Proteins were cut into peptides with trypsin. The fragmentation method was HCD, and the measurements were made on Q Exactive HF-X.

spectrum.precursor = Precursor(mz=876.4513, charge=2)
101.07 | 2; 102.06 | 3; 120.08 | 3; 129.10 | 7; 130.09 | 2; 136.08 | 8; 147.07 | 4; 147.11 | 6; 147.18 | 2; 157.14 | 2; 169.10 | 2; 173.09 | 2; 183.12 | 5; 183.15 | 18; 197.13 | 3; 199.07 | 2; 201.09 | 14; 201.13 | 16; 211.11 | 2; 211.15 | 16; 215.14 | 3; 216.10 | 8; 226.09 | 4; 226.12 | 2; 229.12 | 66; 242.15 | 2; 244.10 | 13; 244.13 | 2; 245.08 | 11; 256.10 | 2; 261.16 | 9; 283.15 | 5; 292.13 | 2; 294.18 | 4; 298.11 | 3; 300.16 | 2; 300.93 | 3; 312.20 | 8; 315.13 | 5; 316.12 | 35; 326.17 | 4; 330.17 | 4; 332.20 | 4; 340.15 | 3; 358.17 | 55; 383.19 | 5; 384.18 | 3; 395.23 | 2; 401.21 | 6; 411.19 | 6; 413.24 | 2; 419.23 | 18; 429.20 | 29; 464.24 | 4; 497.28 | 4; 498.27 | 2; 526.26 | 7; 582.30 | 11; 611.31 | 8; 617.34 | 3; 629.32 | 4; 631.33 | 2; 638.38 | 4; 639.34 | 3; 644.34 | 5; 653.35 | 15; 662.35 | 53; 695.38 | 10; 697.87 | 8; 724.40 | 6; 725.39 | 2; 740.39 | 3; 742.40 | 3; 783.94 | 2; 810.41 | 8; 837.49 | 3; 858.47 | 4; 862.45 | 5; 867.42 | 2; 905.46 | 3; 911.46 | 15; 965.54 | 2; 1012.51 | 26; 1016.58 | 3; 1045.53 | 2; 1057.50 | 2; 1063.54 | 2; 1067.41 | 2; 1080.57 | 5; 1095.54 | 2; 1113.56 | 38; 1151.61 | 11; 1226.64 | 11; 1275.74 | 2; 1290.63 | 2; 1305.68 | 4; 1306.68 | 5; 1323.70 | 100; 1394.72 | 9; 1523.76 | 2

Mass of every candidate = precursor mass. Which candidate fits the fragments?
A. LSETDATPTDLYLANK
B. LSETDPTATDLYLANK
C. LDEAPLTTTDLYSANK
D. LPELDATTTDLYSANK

C, namely LDEAPLTTTDLYSANK. Count the b and y ions that match: 5 for A, 5 for B, 21 for C and 14 for D.

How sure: 0.99
Peak identities: y1 +K (147.11); y2 +N (261.16); y3 +A (332.20); y4 +S (419.23); y5 +Y (582.30); y6 +L (695.38); y7 +D (810.41); y8 +T (911.46); y9 +T (1012.51); y10 +T (1113.56); y11 +L (1226.64); y12 +P (1323.70); y12²⁺ (662.35); y13 +A (1394.72); y13²⁺ (697.87); b2 +LD (229.12); b3 +E (358.17); b4 +A (429.20); b5 +P (526.26); b6 +L (639.34); b7 +T (740.39); y1-H2O (129.10); y1-NH3 (130.09); y2-NH3 (244.13); y10-H2O (1095.54); y12-H2O (1305.68); y12-NH3 (1306.68); y12-H2O²⁺ (653.35); b2-H2O (211.11); b3-H2O (340.15); b4-H2O (411.19); a2 (201.13); a3 (330.17); a4 (401.21); internal-AP (169.10); internal-EA-CO (173.09); internal-PL-CO (183.15); internal-LT-H2O (197.13); internal-EA (201.09); internal-PL (211.15); internal-LT (215.14); internal-DE (245.08); internal-PLT-H2O (294.18); internal-DEA-H2O (298.11); internal-PLT (312.20); internal-DEA (316.12); internal-PLTT (413.24); internal-PLTTTD (629.32); imm. E (102.06); imm. Y (136.08)